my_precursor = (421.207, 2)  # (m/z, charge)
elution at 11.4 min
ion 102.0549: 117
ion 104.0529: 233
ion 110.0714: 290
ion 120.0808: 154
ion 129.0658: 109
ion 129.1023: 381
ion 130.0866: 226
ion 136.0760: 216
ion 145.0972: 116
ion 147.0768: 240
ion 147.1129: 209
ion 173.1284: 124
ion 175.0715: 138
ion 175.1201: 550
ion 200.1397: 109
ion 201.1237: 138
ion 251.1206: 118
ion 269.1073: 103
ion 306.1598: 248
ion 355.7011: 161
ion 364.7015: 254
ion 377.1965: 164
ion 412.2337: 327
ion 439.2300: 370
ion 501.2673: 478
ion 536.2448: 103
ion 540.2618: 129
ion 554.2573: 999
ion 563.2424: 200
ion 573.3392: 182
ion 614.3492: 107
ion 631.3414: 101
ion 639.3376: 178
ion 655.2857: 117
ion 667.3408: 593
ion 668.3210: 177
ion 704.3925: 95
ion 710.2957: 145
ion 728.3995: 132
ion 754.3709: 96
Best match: SSIDTYR - very high
Chemical formula: C35H56N10O14; Backbone bonds with an ion: 5 of 6; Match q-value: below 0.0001; Source protein: TonB-dependent receptor plug (Celly_1082, F0REV6); Organism: Cellulophaga lytica; Neutral mass: 840.399 Da; Residues the ladder does not order: T5-Y6
Fragment annotation: 554.2573 [y4], 667.3408 [y5], 175.1201 [y1], 439.2300 [y3], 147.0768 [a2], 136.0760 [Y immonium], 175.0715 [b2], 536.2448 [y4-H2O], 754.3709 [y6]

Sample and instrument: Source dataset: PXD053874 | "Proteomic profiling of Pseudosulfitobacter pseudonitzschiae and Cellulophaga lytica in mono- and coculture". The study's record names Cellulophaga lytica and Pseudosulfitobacter pseudonitzschiae. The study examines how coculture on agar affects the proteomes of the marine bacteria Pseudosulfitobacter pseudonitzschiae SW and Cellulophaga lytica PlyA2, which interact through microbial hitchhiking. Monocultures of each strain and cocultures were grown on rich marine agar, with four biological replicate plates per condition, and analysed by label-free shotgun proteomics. Recorded for this sample: material: cells from agar colonies; medium: RMAR agar (1.2% agar). The proteins underwent trypsin digestion. Recorded with HCD fragmentation (instrument: Orbitrap Exploris 480).